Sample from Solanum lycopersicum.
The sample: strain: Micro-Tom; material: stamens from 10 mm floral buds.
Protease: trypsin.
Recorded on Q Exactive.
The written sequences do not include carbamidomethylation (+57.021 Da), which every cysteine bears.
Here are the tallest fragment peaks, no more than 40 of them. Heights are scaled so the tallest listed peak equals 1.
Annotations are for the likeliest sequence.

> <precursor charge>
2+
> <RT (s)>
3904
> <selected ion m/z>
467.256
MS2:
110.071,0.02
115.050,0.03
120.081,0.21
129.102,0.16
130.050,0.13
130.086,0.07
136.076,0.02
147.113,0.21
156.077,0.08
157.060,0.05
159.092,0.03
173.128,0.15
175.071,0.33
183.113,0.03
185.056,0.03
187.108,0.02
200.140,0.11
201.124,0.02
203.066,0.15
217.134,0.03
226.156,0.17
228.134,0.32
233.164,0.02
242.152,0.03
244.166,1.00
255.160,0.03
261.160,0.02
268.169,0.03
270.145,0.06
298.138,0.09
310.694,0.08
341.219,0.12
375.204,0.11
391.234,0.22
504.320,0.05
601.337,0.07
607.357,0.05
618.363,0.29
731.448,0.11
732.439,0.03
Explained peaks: 147.11 -> y1 | 244.17 -> y2 | 391.23 -> y3 | 504.32 -> y4 | 618.36 -> y5 | 731.45 -> y6 | 203.07 -> b2 | 129.10 -> y1-H2O | 130.09 -> y1-NH3 | 226.16 -> y2-H2O | 601.34 -> y5-NH3 | 185.06 -> b2-H2O | 298.14 -> b3-H2O | 175.07 -> a2 | 173.13 -> int. SI-CO | 183.11 -> int. SI-H2O | 200.14 -> int. IN-CO | 201.12 -> int. SI | 228.13 -> int. IN | 233.16 -> int. LF-CO | 261.16 -> int. LF | 341.22 -> int. INL | 375.20 -> int. NLF | 120.08 -> immonium F
Match: DSINLFPK
Match confidence: firm, 99%
Modified residues: none | Elemental formula: C43H68N10O13 | Theoretical neutral mass: 932.4967 Da | Bond coverage: 6 of 7 | Protein match: Bet v I/Major latex protein domain-containing protein (LOC101259244, A0A3Q7GDF2) | Position in protein: 27-34 | Protein's organism: Solanum lycopersicum | Neutral mass: 932.497 Da | Order taken from the database: D1-S2